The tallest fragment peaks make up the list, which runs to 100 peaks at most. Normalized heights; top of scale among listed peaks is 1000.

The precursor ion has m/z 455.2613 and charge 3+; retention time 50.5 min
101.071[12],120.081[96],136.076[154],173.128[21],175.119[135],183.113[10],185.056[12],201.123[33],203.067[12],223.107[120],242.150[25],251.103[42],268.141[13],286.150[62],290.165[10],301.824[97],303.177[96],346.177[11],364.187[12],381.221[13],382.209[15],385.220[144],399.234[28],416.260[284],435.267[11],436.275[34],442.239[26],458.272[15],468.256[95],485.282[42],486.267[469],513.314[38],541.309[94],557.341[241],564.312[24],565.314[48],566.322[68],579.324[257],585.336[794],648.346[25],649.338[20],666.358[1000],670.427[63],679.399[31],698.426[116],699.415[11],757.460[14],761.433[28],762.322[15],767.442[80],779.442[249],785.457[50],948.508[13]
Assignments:
y1 +R 175.119
y2 +Q 303.177
y3 +L 416.260
y4 +Y 579.324
y4^2 290.165
y5 +S 666.358
y6 +I 779.442
b3 +RLD 385.220
b4 +T 486.267
b5 +V 585.336
b6 +I 698.426
b7 +S 785.457
b8 +Y 948.508
y2-NH3 286.150
y3-NH3 399.234
y5-H2O 648.346
y6-H2O 761.433
y6-H2O^2 381.221
b4-H2O 468.256
b7-H2O 767.442
a4 458.272
a5 557.341
a6 670.427
a7 757.460
internal-TV-CO 173.128
internal-TV-H2O 183.113
internal-TV 201.123
internal-SY-CO 223.107
internal-LQ 242.150
internal-SY 251.103
internal-ISY-H2O 346.177
internal-ISY 364.187
imm(Q) 101.071
imm(Y) 136.076
Candidates, best first:
- RLDTVISYLQR | 99%
Mods: none
Elemental formula: C60H102N18O18
Monoisotopic mass: 1362.7619 Da
Explained intensity: 87%
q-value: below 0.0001
Source protein: COP9 signalosome complex subunit 6 (SMACR_07365, A0A8S8ZQD8)
Location: 307-317
Measured neutral mass: 1362.762 Da

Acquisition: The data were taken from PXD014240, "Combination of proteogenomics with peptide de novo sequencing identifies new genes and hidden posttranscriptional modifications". The sample analysed here came from Sordaria macrospora. Sample conditions: strain: R19027 (wild type); genotype: wild type; genome: PRJNA391581; material: mycelium; time: 7 days; medium: BMM liquid medium; method: trypsin digestion, pH 8. The peptides come from proteins digested with trypsin.